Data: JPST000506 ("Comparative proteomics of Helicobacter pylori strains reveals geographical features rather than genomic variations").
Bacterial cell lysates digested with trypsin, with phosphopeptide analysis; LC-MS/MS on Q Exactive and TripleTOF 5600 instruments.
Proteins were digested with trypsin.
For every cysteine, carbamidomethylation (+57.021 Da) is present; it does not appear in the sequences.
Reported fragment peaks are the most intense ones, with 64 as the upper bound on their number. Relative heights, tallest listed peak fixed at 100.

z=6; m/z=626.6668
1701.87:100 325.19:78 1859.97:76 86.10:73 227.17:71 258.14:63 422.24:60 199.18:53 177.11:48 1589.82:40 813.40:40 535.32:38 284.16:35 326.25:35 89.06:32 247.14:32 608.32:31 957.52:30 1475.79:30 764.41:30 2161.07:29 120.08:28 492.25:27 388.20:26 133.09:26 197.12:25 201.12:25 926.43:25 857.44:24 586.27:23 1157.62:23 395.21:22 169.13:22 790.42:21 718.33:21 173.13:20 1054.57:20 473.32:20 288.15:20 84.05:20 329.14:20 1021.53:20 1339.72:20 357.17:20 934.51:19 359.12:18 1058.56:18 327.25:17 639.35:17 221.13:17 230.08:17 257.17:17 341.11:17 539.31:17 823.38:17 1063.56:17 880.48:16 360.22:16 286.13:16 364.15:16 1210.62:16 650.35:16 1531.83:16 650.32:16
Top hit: LIVFLNENN[+0.9840]VPVQLTSISAPEHKFEGLTQIFQK
Posterior probability: 30%
Alternative assignments: LIVFLNEN[+0.9840]NVPVQLTSISAPEHKFEGLTQIFQK (30%); LIVFLN[+0.9840]ENNVPVQLTSISAPEHKFEGLTQIFQK (30%)
Organism: Helicobacter pylori
Neutral mass: 3753.957 Da
Fragment matches (best match): 120.08 (immonium F); 199.18 (a2); 227.17 (b2); 258.14 (y2-17); 325.19 (internal PVQ); 326.25 (b3); 329.14 (internal NN[+0.9840]V); 357.17 (internal LNE); 422.24 (y3); 473.32 (b4); 535.32 (y4); 1021.53 (y18-18^2+); 1058.56 (b9); 1157.62 (b10); 1475.79 (y12); 1701.87 (y14); 1859.97 (y16)